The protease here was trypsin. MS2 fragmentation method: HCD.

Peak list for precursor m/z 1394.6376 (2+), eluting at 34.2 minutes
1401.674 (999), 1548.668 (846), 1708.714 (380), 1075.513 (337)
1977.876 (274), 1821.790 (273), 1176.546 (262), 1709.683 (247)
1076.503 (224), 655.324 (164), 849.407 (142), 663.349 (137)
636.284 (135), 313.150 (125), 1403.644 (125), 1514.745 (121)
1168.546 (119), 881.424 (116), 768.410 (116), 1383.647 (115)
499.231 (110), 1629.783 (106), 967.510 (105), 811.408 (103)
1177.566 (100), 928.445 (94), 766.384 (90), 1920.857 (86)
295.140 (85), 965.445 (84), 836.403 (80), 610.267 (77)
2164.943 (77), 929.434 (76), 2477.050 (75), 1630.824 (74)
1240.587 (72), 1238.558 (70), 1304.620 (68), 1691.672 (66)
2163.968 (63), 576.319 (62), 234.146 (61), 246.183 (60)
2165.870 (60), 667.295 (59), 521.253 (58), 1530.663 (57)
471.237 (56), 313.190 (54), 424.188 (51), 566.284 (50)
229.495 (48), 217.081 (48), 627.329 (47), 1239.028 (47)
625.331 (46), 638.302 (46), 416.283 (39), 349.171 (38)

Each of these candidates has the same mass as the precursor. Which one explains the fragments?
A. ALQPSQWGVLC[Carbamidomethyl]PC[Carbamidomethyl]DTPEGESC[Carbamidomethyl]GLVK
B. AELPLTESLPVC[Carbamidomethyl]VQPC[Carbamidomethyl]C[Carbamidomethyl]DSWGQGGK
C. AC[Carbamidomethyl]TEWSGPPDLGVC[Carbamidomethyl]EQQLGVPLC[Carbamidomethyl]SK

Option A. Totals of matched b and y ions: 18 for A, 1 for B and 2 for C.

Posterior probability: 0.90
Fragment ions: 217.081 int DT, 246.183 y2, 295.140 int QPS-H2O, 313.150 int QPS, 313.190 b3, 416.283 y4, 471.237 int QWGV, 499.231 int PSQW, 576.319 y5, 625.331 b6, 655.324 int PSQWGV, 663.349 y6, 811.408 b7, 849.407 y8, 967.510 b9, 1075.513 y10, 1176.546 y11, 1238.558 y22 2+, 1530.663 y14-H2O, 1548.668 y14, 1691.672 y15-NH3, 1708.714 y15, 1821.790 y16, 1920.857 y17, 1977.876 y18, 2163.968 y19